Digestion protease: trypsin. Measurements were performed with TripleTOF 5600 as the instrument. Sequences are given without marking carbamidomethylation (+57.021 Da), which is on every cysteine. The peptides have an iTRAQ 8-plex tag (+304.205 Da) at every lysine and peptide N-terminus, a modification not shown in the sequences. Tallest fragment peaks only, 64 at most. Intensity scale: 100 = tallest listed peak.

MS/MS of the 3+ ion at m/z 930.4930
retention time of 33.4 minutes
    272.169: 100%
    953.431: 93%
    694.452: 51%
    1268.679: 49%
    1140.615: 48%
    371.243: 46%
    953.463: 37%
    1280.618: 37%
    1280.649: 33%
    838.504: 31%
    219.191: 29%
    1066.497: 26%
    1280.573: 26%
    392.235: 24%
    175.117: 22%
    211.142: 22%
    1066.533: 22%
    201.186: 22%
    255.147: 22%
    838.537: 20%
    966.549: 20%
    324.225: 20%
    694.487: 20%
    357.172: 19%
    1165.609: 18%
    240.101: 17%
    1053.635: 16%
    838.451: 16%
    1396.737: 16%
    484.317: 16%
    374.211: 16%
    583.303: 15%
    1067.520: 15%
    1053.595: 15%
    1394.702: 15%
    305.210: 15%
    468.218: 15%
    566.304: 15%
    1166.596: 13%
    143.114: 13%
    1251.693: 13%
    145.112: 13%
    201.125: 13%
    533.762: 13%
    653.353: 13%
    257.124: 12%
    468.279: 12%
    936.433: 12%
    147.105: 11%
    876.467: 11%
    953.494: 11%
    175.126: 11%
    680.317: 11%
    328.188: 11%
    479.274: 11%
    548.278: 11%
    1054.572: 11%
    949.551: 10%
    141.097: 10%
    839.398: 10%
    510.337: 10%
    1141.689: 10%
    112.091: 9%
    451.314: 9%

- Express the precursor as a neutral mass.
  2788.457 Da; that is (m/z − 1.00728) times 3.

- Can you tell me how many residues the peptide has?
  The peptide has 24 residues.

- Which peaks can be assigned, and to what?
  175.117: y1 | 272.169: y2 | 371.243: y3 | 484.317: y4 | 694.452: y6 | 838.504: y8 | 966.549: y9 | 1053.595: y10 | 1140.615: y11 | 1268.679: y12 | 1396.737: y13 | 392.235: b1 | 479.274: b2 | 566.304: b3 | 953.431: b7 | 1066.533: b8 | 1165.609: b9 | 1280.618: b10 | 255.147: y2-NH3 | 949.551: y9-NH3 | 936.433: b7-NH3 | 211.142: int. PL | 257.124: int. QQ | 324.225: int. PLL | 357.172: int. QDI | 305.210: cleaved tag

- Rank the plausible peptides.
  {"SSSSGQDIVDLQQSSQGSPLLVPR": 0.99}